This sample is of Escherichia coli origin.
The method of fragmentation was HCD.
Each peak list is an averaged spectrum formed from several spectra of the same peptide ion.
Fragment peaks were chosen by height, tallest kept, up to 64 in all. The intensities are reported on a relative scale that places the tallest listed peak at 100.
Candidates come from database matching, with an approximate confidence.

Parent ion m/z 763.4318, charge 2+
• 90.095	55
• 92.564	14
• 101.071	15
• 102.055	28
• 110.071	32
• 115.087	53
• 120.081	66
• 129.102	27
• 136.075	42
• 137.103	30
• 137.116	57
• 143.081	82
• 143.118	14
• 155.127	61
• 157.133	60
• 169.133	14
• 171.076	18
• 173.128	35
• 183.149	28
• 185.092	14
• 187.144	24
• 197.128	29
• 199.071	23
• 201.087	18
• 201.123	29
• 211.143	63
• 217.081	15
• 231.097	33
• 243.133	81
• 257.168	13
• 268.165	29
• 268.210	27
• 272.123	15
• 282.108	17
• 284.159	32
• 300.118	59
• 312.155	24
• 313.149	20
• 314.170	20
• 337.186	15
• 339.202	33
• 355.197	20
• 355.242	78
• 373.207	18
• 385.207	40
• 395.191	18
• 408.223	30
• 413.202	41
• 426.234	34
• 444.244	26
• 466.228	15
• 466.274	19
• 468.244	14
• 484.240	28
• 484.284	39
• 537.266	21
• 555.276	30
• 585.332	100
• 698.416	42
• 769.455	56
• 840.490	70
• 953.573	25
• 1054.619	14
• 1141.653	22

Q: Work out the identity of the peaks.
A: 155.127 (y1) | 268.210 (y2) | 355.242 (y3) | 484.284 (y4) | 585.332 (y5) | 698.416 (y6) | 769.455 (y7) | 840.490 (y8) | 953.573 (y9) | 1054.619 (y10) | 1141.653 (y11) | 143.081 (b2) | 385.207 (b4) | 137.116 (y1-H2O) | 466.274 (y4-H2O) | 555.276 (b6-H2O) | 115.087 (a2) | 314.170 (internal ALE) | 373.207 (internal STLA) | 102.055 (imm E)

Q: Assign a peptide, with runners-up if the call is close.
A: AALESTLAAITESLK[Label:13C(6)15N(2)] (very high)

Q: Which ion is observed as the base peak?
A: m/z 585.332 represents y5, namely the last 5 residues (TESLK), charge 1+.

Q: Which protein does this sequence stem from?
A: DNA-binding protein HU-alpha (hupA, P0ACF0), residues 23 to 37.

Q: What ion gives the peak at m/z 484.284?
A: Peak at m/z 484.284, assigned y4: the last 4 residues (ESLK), charge 1+.